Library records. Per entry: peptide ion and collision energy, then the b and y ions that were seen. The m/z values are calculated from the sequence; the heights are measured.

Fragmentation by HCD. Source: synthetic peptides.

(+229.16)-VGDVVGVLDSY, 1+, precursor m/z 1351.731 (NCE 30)
(269.11, 2) (y2)
(329.24, 17) (b1)
(386.26, 5) (b2)
(501.29, 100) (b3)
(600.36, 55) (b4)
(699.42, 48) (b5)
(756.45, 54) (b6)
(855.51, 43) (b7)
(968.60, 14) (b8)
(1083.62, 30) (b9)
(1170.66, 5) (b10)

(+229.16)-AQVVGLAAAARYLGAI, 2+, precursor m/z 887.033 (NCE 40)
(132.10, 3) (y1)
(203.14, 3) (y2)
(260.16, 2) (y3)
(301.21, 59) (b1)
(429.27, 100) (b2)
(528.33, 50) (b3)
(536.31, 1) (y5)
(619.38, 12) (b11²⁺)
(627.40, 25) (b4)
(684.42, 31) (b5)
(692.41, 4) (y6)
(700.91, 2) (b12²⁺)
(763.45, 3) (y7)
(785.97, 4) (b14²⁺)
(797.51, 18) (b6)
(821.49, 2) (b15²⁺)
(834.48, 4) (y8)
(868.55, 15) (b7)
(905.52, 7) (y9)
(939.58, 11) (b8)
(976.56, 9) (y10)
(1010.62, 5) (b9)
(1081.66, 3) (b10)
(1089.64, 4) (y11)
(1146.66, 22) (y12)
(1245.73, 17) (y13)
(1344.80, 8) (y14)
(1472.86, 6) (y15)

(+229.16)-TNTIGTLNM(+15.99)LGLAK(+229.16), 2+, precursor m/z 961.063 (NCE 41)
(331.22, 43) (b1)
(376.28, 86) (y1)
(445.26, 54) (b2)
(447.31, 61) (y2)
(546.31, 100) (b3)
(560.40, 20) (y3)
(617.42, 51) (y4)
(659.39, 45) (b4)
(716.41, 37) (b5)
(730.50, 21) (y5)
(817.46, 41) (b6)
(930.55, 18) (b7)
(1044.59, 25) (b8)
(1191.62, 1) (b9)

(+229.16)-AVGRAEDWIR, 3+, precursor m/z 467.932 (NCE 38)
(175.12, 35) (y1)
(288.20, 4) (y2)
(301.21, 9) (b1)
(307.20, 8) (b4²⁺)
(400.28, 9) (b2)
(407.24, 7) (b6²⁺)
(457.30, 6) (b3)
(464.76, 100) (b7²⁺)
(474.28, 31) (y3)
(501.76, 2) (y8²⁺)
(551.29, 3) (y9²⁺)
(557.80, 20) (b8²⁺)
(589.31, 10) (y4)
(614.34, 6) (b9²⁺)
(718.35, 6) (y5)
(789.39, 7) (y6)
(928.50, 2) (b7)

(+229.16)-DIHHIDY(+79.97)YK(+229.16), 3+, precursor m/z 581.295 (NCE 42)
(298.17, 5) (b3²⁺)
(345.20, 56) (b1)
(366.70, 21) (b4²⁺)
(376.28, 32) (y1)
(423.25, 2) (b5²⁺)
(458.28, 56) (b2)
(480.76, 14) (b6²⁺)
(539.34, 16) (y2)
(574.27, 7) (y6²⁺)
(595.34, 100) (b3)
(602.27, 3) (b7²⁺)
(732.40, 5) (b4)
(782.37, 11) (y3)
(897.40, 22) (y4)
(1010.48, 9) (y5)

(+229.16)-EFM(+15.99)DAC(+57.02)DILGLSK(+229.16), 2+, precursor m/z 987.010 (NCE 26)
(359.21, 24) (b1)
(376.28, 29) (y1)
(463.31, 53) (y2)
(506.28, 18) (b2)
(576.39, 15) (y3)
(633.41, 63) (y4)
(653.32, 10) (b3)
(746.50, 32) (y5)
(768.34, 92) (b4)
(839.38, 15) (b5)
(859.58, 93) (y6)
(974.61, 20) (y7)
(999.41, 13) (b6)
(1114.44, 77) (b7)
(1134.64, 14) (y8)
(1205.68, 100) (y9)
(1227.52, 21) (b8)
(1320.70, 16) (y10)
(1340.61, 30) (b9)
(1397.63, 12) (b10)
(1467.74, 6) (y11)
(1510.71, 21) (b11)
(1597.74, 12) (b12)
(1614.81, 14) (y12)

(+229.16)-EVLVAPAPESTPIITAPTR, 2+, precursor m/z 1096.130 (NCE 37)
(175.12, 3) (y1)
(359.21, 48) (b1)
(373.22, 6) (y3)
(444.26, 5) (y4)
(458.28, 68) (b2)
(545.30, 5) (y5)
(571.37, 100) (b3)
(641.85, 2) (y12²⁺)
(658.39, 3) (y6)
(670.43, 71) (b4)
(741.47, 46) (b5)
(838.52, 2) (b6)
(868.53, 10) (y8)
(909.56, 7) (b7)
(969.57, 3) (y9)
(1056.60, 7) (y10)
(1282.70, 10) (y12)
(1353.74, 4) (y13)
(1450.79, 32) (y14)
(1521.83, 14) (y15)
(1620.90, 4) (y16)
(1733.98, 2) (y17)

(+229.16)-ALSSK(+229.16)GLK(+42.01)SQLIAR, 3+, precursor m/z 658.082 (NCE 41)
(175.12, 100) (y1)
(246.16, 22) (y2)
(301.21, 72) (b1)
(359.24, 12) (y3)
(414.29, 35) (b2)
(472.32, 13) (y4)
(473.31, 23) (b5²⁺)
(501.32, 29) (b3)
(501.82, 33) (b6²⁺)
(558.36, 47) (b7²⁺)
(588.36, 11) (b4)
(600.38, 10) (y5)
(643.42, 60) (b8²⁺)
(686.93, 39) (b9²⁺)
(687.41, 52) (y6)
(692.95, 4) (y10²⁺)
(736.46, 17) (y11²⁺)
(750.96, 92) (b10²⁺)
(779.98, 29) (y12²⁺)
(807.50, 24) (b11²⁺)
(836.52, 26) (y13²⁺)
(857.52, 19) (y7)
(864.05, 5) (b12²⁺)
(899.56, 19) (b13²⁺)
(970.60, 7) (y8)
(1027.63, 34) (y9)
(1384.88, 5) (y10)

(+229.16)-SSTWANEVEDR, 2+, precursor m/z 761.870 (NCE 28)
(175.12, 100) (y1)
(290.15, 58) (y2)
(317.20, 20) (b1)
(404.23, 17) (b2)
(419.19, 5) (y3)
(505.28, 20) (b3)
(518.26, 30) (y4)
(647.30, 6) (y5)
(691.36, 21) (b4)
(832.38, 18) (y7)
(876.44, 11) (b6)
(1005.48, 36) (b7)
(1018.46, 15) (y8)
(1104.55, 18) (b8)
(1119.51, 9) (y9)
(1206.54, 17) (y10)
(1233.59, 39) (b9)
(1348.62, 48) (b10)

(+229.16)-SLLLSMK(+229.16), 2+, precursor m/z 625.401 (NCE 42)
(317.20, 100) (b1)
(376.28, 76) (y1)
(430.29, 78) (b2)
(507.32, 27) (y2)
(543.37, 76) (b3)
(594.35, 51) (y3)
(656.45, 34) (b4)
(707.43, 27) (y4)
(743.49, 21) (b5)
(820.52, 15) (y5)
(874.53, 4) (b6)
(933.60, 8) (y6)

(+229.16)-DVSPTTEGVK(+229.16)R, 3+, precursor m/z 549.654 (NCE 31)
(175.12, 44) (y1)
(344.74, 100) (y4²⁺)
(345.20, 22) (b1)
(444.27, 22) (b2)
(531.30, 56) (b3)
(558.83, 33) (y8²⁺)
(602.35, 33) (y9²⁺)
(651.88, 78) (y10²⁺)
(729.40, 22) (b5)
(736.92, 78) (b10²⁺)
(959.49, 44) (b7)
(1116.66, 11) (y8)

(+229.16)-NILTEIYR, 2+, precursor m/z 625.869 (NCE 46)
(175.12, 100) (y1)
(338.18, 18) (y2)
(344.21, 93) (b1)
(451.27, 29) (y3)
(457.30, 89) (b2)
(570.38, 55) (b3)
(580.31, 7) (y4)
(671.43, 40) (b4)
(681.36, 10) (y5)
(794.44, 11) (y6)
(800.47, 34) (b5)
(907.52, 6) (y7)
(913.56, 2) (b6)

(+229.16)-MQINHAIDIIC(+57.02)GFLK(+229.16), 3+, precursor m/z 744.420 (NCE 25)
(376.28, 20) (y1)
(427.23, 22) (b5²⁺)
(462.75, 39) (b6²⁺)
(483.79, 2) (y6²⁺)
(489.36, 15) (y2)
(519.29, 23) (b7²⁺)
(576.81, 100) (b8²⁺)
(602.35, 1) (b3)
(633.35, 70) (b9²⁺)
(636.43, 9) (y3)
(689.89, 35) (b10²⁺)
(693.45, 33) (y4)
(716.40, 7) (b4)
(758.43, 2) (y11²⁺)
(769.90, 18) (b11²⁺)
(798.42, 10) (b12²⁺)
(853.48, 55) (y5)
(871.95, 10) (b13²⁺)
(924.49, 2) (b6)
(928.49, 6) (b14²⁺)
(966.56, 28) (y6)
(1037.58, 3) (b7)
(1079.65, 6) (y7)
(1194.68, 13) (y8)
(1265.69, 3) (b9)
(1307.76, 7) (y9)
(1378.77, 4) (b10)

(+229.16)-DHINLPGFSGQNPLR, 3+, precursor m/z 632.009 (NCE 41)
(175.12, 10) (y1)
(241.63, 13) (b2²⁺)
(298.17, 12) (b3²⁺)
(345.20, 20) (b1)
(355.20, 56) (b4²⁺)
(385.26, 10) (y3)
(411.74, 5) (b5²⁺)
(482.26, 100) (b2)
(499.30, 6) (y4)
(595.34, 16) (b3)
(627.36, 2) (y5)
(684.38, 12) (y6)
(709.38, 29) (b4)
(771.41, 23) (y7)
(822.47, 6) (b5)
(918.48, 10) (y8)
(975.50, 31) (y9)
(1072.55, 48) (y10)
(1185.64, 1) (y11)